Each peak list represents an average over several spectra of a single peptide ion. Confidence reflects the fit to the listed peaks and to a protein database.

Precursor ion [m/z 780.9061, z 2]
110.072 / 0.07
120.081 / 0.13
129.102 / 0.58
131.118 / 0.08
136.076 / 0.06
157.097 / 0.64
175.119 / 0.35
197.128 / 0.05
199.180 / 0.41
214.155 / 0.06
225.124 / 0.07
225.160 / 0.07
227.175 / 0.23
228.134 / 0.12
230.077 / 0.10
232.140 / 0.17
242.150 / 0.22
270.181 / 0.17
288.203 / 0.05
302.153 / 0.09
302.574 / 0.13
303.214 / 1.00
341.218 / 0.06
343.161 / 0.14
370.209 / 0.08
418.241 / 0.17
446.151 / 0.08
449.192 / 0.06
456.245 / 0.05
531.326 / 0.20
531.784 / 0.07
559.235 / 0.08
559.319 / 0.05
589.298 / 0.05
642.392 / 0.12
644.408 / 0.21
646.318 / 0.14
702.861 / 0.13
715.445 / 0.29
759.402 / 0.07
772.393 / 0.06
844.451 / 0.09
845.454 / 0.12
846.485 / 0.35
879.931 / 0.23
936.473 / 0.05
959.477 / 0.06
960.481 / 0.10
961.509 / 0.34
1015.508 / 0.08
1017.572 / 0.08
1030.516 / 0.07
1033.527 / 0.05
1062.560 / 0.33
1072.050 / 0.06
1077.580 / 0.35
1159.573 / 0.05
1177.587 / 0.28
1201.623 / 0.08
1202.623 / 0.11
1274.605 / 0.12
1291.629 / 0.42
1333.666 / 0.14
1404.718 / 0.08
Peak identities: 175.119 [y1+ +R], 303.214 [y2+ +K], 418.241 [y3+ +D], 531.326 [y4+ +I], 644.408 [y5+ +I], 715.445 [y6+ +A], 846.485 [y7+ +M], 961.509 [y8+ +D], 1062.560 [y9+ +T], 531.784 [y9++], 1177.587 [y10+ +D], 589.298 [y10++], 1291.629 [y11+ +N], 646.318 [y11++], 1404.718 [y12+ +L], 702.861 [y12++], 157.097 [b1+ +[+43.0058]-L], 270.181 [b2+ +L], 1159.573 [y10-H2O+], 1274.605 [y11-NH3+], 129.102 [a1+], 772.393 [p-NH3++], 199.180 [internal II-CO], 227.175 [internal II], 228.134 [internal LN], 230.077 [internal ND], 343.161 [internal LND], 446.151 [internal NDTD]
Interpretation: [+43.0058]-LLNDTDMAIIDKR
Posterior probability: 99%
Runners-up: none found
Matched intensity: 67%
Protein match: Ribose-phosphate pyrophosphokinase (prs, P0A717)
Organism: Escherichia coli
Residues the ladder does not order: none

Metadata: Sample: Escherichia coli. MS2 fragmentation method: HCD.